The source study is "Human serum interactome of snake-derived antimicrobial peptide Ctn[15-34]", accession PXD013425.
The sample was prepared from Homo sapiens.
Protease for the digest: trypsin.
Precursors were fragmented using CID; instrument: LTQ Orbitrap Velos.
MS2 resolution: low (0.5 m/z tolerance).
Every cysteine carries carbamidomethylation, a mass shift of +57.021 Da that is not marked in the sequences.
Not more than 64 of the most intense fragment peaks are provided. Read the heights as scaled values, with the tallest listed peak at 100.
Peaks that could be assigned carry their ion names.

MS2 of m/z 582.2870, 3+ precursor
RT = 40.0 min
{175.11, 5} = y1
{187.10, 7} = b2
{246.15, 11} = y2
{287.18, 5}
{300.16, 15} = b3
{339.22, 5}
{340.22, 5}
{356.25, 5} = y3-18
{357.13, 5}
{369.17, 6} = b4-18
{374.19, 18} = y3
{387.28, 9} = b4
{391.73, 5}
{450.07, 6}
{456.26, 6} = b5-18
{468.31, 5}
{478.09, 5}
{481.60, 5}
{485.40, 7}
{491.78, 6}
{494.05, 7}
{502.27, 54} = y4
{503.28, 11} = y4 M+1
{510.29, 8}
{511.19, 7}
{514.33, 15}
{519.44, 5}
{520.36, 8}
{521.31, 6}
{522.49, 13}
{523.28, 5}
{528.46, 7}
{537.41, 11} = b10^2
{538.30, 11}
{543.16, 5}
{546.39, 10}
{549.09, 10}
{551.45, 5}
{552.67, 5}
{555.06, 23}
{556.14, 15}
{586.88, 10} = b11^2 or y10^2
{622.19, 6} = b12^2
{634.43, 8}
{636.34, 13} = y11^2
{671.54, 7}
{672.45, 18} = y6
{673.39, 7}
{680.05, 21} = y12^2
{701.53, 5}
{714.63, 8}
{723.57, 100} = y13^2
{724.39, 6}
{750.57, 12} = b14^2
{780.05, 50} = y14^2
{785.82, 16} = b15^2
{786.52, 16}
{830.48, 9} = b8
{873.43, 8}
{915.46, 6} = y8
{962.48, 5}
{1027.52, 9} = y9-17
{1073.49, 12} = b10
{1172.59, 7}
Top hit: DALSSVQES(fo)QVAQQAR
Confidence in the match: 85%
Chemical formula: C70H117N23O29
Precursor mass error: +0.2 ppm
Explained intensity: 60%
Backbone bonds with an ion: 10 of 15
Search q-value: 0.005
From protein: Apolipoprotein C-III (APOC3, P02656)
Residues: 45-60
Organism: Homo sapiens
Order taken from the database: D1-A2, V6-E8, S9-Q10, V11-A12